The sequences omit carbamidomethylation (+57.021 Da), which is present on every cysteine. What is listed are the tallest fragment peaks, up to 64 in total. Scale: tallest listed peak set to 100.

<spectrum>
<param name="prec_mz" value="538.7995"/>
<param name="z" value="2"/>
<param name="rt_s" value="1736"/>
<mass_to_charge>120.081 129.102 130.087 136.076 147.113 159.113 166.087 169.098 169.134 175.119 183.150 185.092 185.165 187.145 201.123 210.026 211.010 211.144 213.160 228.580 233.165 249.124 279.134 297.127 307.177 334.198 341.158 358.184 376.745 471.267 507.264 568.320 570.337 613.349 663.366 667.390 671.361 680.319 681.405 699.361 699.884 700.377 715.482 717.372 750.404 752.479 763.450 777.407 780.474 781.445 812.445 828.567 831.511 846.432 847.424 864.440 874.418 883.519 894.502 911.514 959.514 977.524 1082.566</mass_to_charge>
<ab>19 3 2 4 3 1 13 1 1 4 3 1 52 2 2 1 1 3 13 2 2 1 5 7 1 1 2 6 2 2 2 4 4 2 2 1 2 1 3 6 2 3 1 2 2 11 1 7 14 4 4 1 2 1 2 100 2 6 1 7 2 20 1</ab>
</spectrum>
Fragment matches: {"y1 +F": 166.087, "y2 +M": 297.127, "y4 +PI": 507.264, "y5 +R": 663.366, "y6 +N": 777.407, "y7 +S": 864.440, "y8 +L": 977.524, "b2 +VL": 213.160, "b5 +SNR": 570.337, "b6 +P": 667.390, "b6²⁺": 334.198, "b7 +I": 780.474, "b8 +M": 911.514, "y7-H2O": 846.432, "y8-H2O": 959.514, "b7-NH3": 763.450, "a2": 185.165, "a7": 752.479, "a8": 883.519, "internal PI-CO": 183.150, "internal LS": 201.123, "internal PI": 211.144, "internal SNR": 358.184, "internal LSNR": 471.267, "immonium F": 120.081}
Hits:
1) VLSNRPIMF: 0.99
Modified residues: none; Precursor mass error: -0.4 ppm; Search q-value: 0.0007; Protein: Ras GTPase-activating protein-binding protein 1 (G3BP1, Q13283); Species: Homo sapiens; Observed mass: 1075.584 Da; Cleavage: one end was not made by the enzyme; Order not shown by the fragments: none

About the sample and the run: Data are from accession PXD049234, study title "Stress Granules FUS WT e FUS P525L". The sample was obtained from Homo sapiens. Conditions of this sample: material: stress granule immunoprecipitate; genotype: FUS wild type; treatment: anti-GFP pull-down (GFP-G3BP1); stress: sodium arsenite 0.5 mM. The protease here was trypsin. Measured on Orbitrap Exploris 480 (HCD).